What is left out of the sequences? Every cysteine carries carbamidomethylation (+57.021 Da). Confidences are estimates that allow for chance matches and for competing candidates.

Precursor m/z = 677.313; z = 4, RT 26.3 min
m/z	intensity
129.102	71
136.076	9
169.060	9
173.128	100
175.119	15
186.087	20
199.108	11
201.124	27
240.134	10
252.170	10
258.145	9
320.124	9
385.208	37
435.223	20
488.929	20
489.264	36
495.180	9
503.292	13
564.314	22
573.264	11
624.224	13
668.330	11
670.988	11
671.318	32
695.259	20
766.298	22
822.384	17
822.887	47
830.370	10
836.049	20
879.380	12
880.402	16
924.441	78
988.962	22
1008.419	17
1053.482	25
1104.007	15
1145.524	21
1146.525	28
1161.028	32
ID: SIGQNTEEPTEREKVELAAECCR (90%)
PTMs: only the fixed ones
Formula: C108H180N34O43S2
Calculated monoisotopic mass: 2705.2385 Da
Cleavages seen: 14 of 22
Taxon: Homo sapiens
Neutral mass: 2705.223 Da
Stretches of unproven order: S1-I2, P9-V15
Explained peaks: {"175.119": "y1 +R", "495.180": "y3 +CC", "624.224": "y4 +E", "695.259": "y5 +A", "766.298": "y6 +A", "879.380": "y7 +L", "1008.419": "y8 +E", "924.441": "y15 2+", "988.962": "y16 2+ +E", "1053.482": "y17 2+ +E", "1104.007": "y18 2+ +T", "1161.028": "y19 2+ +N", "836.049": "y21 3+ +GQ", "201.124": "b2 +SI", "258.145": "b3 +G", "240.134": "b3-H2O", "173.128": "a2", "186.087": "internal GQ", "199.108": "internal PT", "385.208": "internal ELAA"}

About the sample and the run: The sample is from Homo sapiens. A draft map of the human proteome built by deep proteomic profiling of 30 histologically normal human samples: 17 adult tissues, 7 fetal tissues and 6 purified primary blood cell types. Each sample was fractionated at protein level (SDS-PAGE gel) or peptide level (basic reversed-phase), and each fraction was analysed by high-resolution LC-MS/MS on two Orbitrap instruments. Sample conditions: clinical group: histologically normal; time: adult; material: natural killer cells; extract: basic reversed-phase peptide fractionation; method: basic reversed-phase fractionation, LTQ Orbitrap Elite; fraction: 02. The experiment used HCD for fragmentation.